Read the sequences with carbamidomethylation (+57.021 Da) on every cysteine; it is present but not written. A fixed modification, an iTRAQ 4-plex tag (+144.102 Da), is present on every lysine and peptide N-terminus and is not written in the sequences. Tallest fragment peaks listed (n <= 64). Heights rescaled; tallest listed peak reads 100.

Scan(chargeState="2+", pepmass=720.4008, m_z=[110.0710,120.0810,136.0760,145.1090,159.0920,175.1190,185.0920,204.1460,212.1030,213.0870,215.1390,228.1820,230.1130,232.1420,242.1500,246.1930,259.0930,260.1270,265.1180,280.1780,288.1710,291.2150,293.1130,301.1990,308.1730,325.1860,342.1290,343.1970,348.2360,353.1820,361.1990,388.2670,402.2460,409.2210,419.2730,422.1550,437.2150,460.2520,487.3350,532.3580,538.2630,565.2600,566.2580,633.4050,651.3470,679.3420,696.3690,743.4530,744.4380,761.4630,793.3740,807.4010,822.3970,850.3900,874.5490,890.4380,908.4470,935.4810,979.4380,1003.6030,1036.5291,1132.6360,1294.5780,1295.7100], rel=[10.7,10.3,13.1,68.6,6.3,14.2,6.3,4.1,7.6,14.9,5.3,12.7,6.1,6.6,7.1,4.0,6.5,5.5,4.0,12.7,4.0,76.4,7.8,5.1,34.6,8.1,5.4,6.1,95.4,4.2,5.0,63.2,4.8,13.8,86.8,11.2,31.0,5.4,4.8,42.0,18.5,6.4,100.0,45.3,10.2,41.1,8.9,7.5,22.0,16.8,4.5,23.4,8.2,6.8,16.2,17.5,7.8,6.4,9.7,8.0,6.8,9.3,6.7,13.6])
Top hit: YEELQTLAGK 0.99
Modifications: only the fixed ones; Backbone bonds with an ion: 9 of 9; Protein match: Keratin, type II cytoskeletal 8 (Krt8, P11679); Order not fixed by the main ion series: none
What each peak is: Y immonium (136.0760), cleaved tag (145.1090), internal-QT-H2O (212.1030), internal-TL (215.1390), internal-QT (230.1130), internal-LQ (242.1500), internal-EE (259.0930), a1 (280.1780), y1 (291.2150), b1 (308.1730), internal-LQT-H2O (325.1860), internal-LQT (343.1970), y2 (348.2360), y3-NH3 (402.2460), a2 (409.2210), y3 (419.2730), b2 (437.2150), y4 (532.3580), a3 (538.2630), b3 (566.2580), y5 (633.4050), a4 (651.3470), b4 (679.3420), y6-H2O (743.4530), y6-NH3 (744.4380), y6 (761.4630), b5 (807.4010), y7 (874.5490), b6-H2O (890.4380), b6 (908.4470), y9 (1132.6360)

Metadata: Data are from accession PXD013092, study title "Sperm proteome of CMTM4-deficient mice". This sample is of Mus musculus origin. Sample details: material: sperm; itraq mix: Cmtm4 knockout and wild type. Digested with trypsin. Spectra were acquired on Q Exactive.